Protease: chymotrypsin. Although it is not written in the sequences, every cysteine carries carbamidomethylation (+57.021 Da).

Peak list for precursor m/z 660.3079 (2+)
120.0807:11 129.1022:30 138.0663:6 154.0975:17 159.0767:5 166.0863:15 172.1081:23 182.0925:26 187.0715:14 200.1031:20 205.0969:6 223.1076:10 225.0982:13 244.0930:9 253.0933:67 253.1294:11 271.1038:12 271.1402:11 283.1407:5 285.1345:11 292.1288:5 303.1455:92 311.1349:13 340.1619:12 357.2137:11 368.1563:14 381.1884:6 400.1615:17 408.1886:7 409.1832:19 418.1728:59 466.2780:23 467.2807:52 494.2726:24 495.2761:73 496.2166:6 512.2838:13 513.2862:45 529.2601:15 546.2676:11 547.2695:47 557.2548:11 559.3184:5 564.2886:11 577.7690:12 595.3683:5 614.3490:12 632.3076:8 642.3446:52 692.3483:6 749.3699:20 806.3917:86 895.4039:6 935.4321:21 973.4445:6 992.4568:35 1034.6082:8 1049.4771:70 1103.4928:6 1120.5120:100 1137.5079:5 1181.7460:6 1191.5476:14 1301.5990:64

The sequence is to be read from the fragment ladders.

The precursor appears at m/z 660.3079 with charge 2+; its neutral mass is 1318.601 Da.

With water plus a proton (19.018) as the starting point, the y ladder from the C-terminus reads:
y1 166.0863: +147.0685 = F
y2 223.1076: +57.0213 = G
y4 408.1886: +185.0810 = possibly A + N, or G + Q
y5 564.2886: +156.1000 = R
y6 692.3483: +128.0597 = Q
y7 749.3699: +57.0216 = G
y8 806.3917: +57.0218 = G
y9 935.4321: +129.0404 = E
y10 992.4568: +57.0247 = G
y11 1049.4771: +57.0203 = G
y12 1120.5120: +71.0349 = A
y13 1191.5476: +71.0356 = A
Between the last y ion and the whole peptide (MH+): 128.06 = Q

The b series goes from the N-terminus, and its starting value is a proton (1.007):
b2 200.1031: +199.0958 = possibly A + Q
b3 271.1402: +71.0371 = A

These singly charged ions give only part of the sequence: QAAGGEGGQR[gap 185.0810]GF.

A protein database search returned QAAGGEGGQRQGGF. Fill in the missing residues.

185.0810 = QG (calculated 185.080)
The whole peptide comes to 1318.601 Da, against 1318.601 measured.

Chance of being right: 0.99
Explained peaks: imm F at 120.0807, internal-GE-CO at 159.0767, y1 at 166.0863, a2 at 172.1081, b2-H2O at 182.0925, internal-GE at 187.0715, b2 at 200.1031, y2-H2O at 205.0969, y2 at 223.1076, internal-GGE at 244.0930, b3-H2O at 253.1294, b3 at 271.1402, b4-NH3 at 311.1349, b5-NH3 at 368.1563, y4 at 408.1886, b6-H2O at 496.2166, y5 at 564.2886, b13++ at 577.7690, y6 at 692.3483, y7 at 749.3699, y8 at 806.3917, b10-NH3 at 895.4039, y9 at 935.4321, y10 at 992.4568, y11 at 1049.4771, y12-NH3 at 1103.4928, y12 at 1120.5120, b13-NH3 at 1137.5079, y13 at 1191.5476